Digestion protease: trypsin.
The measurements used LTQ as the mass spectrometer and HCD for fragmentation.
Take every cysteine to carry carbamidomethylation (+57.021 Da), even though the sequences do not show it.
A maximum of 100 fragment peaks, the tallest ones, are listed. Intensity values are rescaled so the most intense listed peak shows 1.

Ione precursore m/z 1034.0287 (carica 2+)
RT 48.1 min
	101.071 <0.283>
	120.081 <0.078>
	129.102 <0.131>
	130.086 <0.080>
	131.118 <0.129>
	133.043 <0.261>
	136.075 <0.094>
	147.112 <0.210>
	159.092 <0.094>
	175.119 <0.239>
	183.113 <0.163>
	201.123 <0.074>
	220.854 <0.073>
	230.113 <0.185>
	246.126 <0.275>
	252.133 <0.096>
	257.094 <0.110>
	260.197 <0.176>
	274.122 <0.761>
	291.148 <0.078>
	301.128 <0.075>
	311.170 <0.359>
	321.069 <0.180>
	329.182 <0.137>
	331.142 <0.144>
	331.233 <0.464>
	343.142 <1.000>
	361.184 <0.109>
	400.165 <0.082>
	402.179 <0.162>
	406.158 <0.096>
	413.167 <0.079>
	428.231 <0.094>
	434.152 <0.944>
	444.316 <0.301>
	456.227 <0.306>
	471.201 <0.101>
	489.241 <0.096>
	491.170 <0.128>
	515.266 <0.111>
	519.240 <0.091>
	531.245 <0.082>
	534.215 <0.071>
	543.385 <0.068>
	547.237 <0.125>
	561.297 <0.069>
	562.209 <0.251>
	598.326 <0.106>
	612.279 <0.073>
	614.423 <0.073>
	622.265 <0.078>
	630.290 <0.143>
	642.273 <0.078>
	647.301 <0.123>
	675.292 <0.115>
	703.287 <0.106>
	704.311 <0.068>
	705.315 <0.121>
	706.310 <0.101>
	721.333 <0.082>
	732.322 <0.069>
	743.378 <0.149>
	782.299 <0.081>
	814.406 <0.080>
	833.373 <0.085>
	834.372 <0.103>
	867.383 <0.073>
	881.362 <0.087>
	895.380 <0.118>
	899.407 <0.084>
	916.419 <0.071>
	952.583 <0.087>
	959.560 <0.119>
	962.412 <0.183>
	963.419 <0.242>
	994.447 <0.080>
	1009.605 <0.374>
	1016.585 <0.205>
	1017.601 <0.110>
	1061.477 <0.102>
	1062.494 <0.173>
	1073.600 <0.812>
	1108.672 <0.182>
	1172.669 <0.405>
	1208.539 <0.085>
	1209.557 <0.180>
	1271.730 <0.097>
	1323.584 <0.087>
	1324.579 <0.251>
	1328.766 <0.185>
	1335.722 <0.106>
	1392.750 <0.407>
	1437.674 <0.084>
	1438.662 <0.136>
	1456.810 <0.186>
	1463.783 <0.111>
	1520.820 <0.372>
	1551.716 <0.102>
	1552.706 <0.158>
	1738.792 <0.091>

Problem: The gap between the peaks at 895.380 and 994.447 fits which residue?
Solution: The residue mass of valine (V) is 99.068, which matches the gap of 99.067.

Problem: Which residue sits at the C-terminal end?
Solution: The residue is lysine (K).

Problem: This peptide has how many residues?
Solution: Residue count: 20.

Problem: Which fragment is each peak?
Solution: 129.102 -> y1-H2O; 130.086 -> y1-NH3; 133.043 -> imm C(cam); 136.075 -> imm Y; 147.112 -> y1; 246.126 -> a2; 260.197 -> y2; 274.122 -> b2; 311.170 -> internal VGGP; 331.142 -> internal CIG; 331.233 -> y3; 402.179 -> internal CIGA; 406.158 -> a3; 434.152 -> b3; 444.316 -> y4; 491.170 -> internal CCIG; 519.240 -> a4; 543.385 -> y5; 547.237 -> b4; 614.423 -> y6; 647.301 -> a6; 675.292 -> b6; 732.322 -> b7; 867.383 -> a8; 895.380 -> b8; 952.583 -> y10-CH4SO; 959.560 -> y9; 994.447 -> b9; 1009.605 -> y11-CH4SO; 1016.585 -> y10; 1073.600 -> y11; 1108.672 -> y12-CH4SO; 1172.669 -> y12; 1271.730 -> y13-CH4SO; 1335.722 -> y13; 1392.750 -> y14; 1456.810 -> y16-CH4SO; 1463.783 -> y15; 1520.820 -> y16

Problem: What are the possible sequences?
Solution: ICCIGAGYVGGPTM[+15.9949]AVIALK
Confidence: 99%
Close rivals: none close
Probable co-eluting peptide: VTQWNLDFVEQSEQADR/2 at m/z 1032.99, with 175.119 -> y1; 201.123 -> b2; 329.182 -> b3; 361.184 -> y3; 489.241 -> y4; 705.315 -> y6; 833.373 -> y7; 962.412 -> y8; 1061.477 -> y9; 1323.584 -> y11